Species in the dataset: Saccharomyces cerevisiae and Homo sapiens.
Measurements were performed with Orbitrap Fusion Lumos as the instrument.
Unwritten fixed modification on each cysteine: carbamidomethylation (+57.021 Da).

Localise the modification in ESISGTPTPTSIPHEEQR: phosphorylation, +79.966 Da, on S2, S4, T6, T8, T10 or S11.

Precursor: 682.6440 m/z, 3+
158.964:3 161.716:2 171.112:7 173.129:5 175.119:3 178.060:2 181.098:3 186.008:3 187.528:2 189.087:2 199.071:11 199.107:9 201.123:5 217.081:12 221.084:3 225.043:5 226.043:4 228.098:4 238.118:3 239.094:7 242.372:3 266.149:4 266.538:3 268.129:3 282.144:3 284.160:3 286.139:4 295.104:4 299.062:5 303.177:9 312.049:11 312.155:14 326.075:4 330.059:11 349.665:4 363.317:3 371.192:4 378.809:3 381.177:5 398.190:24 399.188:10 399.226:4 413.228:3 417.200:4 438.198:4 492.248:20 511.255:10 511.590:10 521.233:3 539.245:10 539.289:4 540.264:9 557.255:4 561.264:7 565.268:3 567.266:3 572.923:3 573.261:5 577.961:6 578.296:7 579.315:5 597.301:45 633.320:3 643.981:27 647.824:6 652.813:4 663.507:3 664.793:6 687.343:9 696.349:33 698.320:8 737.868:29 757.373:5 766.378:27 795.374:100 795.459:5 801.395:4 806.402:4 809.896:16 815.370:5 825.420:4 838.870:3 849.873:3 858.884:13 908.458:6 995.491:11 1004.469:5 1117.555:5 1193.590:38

With the modification on T6 there is a fit to b4 at 417.200 and y14²⁺ at 815.370; with it on S4 there is not. With the modification on T6 there is a fit to y11²⁺ at 647.824 and y12²⁺ at 696.349; with it on T8 there is not. Take b2 at 217.081, y14²⁺ at 815.370 and y15²⁺ at 858.884: this evidence fits T6 and not S2. T6 is the site: ESISGT(+79.97)PTPTSIPHEEQR.

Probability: 0.98
Peak labels: int PT-CO at 171.112, int SI-CO at 173.129, y1 at 175.119, int PT-H2O at 181.098, a2 at 189.087, b2-H2O at 199.071, int PT at 199.107, int SI at 201.123, b2 at 217.081, int PTS-H2O at 268.129, int PTS at 286.139, y2 at 303.177, b3-H2O at 312.155, int SGT(+79.97) at 326.075, y5²⁺ at 349.665, y6²⁺ at 398.190, b4-H2O at 399.188, int PTSI at 399.226, b4 at 417.200, y9-NH3²⁺ at 540.264, b6-H3PO4 at 557.255, y4 at 561.264, y15³⁺ at 572.923, y15³⁺+i at 573.261, y10²⁺ at 597.301, y11²⁺ at 647.824, y12-H2O²⁺ at 687.343, y12²⁺ at 696.349, y5 at 698.320, y13-H3PO4²⁺ at 737.868, y14-H3PO4²⁺ at 766.378, y6 at 795.374, y15-H3PO4²⁺ at 809.896, y14²⁺ at 815.370, y15-H2O²⁺ at 849.873, y15²⁺ at 858.884, y7 at 908.458, y8 at 995.491, y10 at 1193.590